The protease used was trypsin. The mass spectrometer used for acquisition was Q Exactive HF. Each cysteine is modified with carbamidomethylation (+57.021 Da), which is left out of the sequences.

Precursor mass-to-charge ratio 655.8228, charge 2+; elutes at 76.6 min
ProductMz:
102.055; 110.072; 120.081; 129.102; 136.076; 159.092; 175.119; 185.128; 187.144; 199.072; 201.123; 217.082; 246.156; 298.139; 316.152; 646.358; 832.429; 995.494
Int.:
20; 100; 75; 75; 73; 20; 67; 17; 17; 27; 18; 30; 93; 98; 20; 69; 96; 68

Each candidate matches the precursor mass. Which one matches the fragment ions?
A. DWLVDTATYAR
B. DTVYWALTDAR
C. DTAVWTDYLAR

B, sequence DTVYWALTDAR. b and y ions matched: 2 for A, 7 for B and 3 for C.

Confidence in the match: very high
Interpreted peaks: y1 at 175.119 | y2 at 246.156 | y6 at 646.358 | y7 at 832.429 | y8 at 995.494 | b2 at 217.082 | b3 at 316.152 | b2-H2O at 199.072 | b3-H2O at 298.139 | internal AL at 185.128 | internal TV at 201.123 | imm. Y at 136.076 | imm. W at 159.092